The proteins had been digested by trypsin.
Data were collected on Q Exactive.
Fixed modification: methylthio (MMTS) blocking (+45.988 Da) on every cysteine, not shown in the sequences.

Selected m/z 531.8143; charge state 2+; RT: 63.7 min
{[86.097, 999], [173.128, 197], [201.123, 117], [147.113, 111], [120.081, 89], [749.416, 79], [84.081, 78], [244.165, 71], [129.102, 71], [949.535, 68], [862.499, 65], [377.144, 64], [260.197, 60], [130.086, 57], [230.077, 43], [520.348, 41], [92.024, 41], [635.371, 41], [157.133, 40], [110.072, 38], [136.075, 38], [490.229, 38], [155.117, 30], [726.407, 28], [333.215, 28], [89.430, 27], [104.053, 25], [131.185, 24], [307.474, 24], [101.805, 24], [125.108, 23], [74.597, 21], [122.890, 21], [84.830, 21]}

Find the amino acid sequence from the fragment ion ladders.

The precursor, m/z 531.8143 with charge state 2+, has neutral mass 1061.614 Da.

y series, C-terminal end first, starting from the mass of water plus a proton (19.018):
y1 147.113: +128.095 = K
y2 260.197: +113.084 = L/I
y4 520.348: +260.151 = a gap (could be F + L/I, in either order)
y5 635.371: +115.023 = D
y6 749.416: +114.045 = N
y7 862.499: +113.083 = L/I
y8 949.535: +87.036 = S
The gap from the last y ion to the whole peptide (MH+) is 113.09, which corresponds to L/I

These singly charged ions give only part of the sequence: LSLND[260.151]LK. L = Leu or Ile.

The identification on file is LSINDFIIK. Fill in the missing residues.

260.151 = FI (calculated 260.152)
Peptide mass: 1061.612 Da (calculated).

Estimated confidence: 0.99
Marked peaks: 86.097 -> immonium L/I, 173.128 -> a2, 201.123 -> b2, 147.113 -> y1, 120.081 -> immonium F, 749.416 -> y6, 84.081 -> immonium K-NH3, 129.102 -> y1-H2O, 949.535 -> y8, 862.499 -> y7, 377.144 -> int NDF, 260.197 -> y2, 130.086 -> y1-NH3, 230.077 -> int ND, 520.348 -> y4, 635.371 -> y5, 490.229 -> int INDF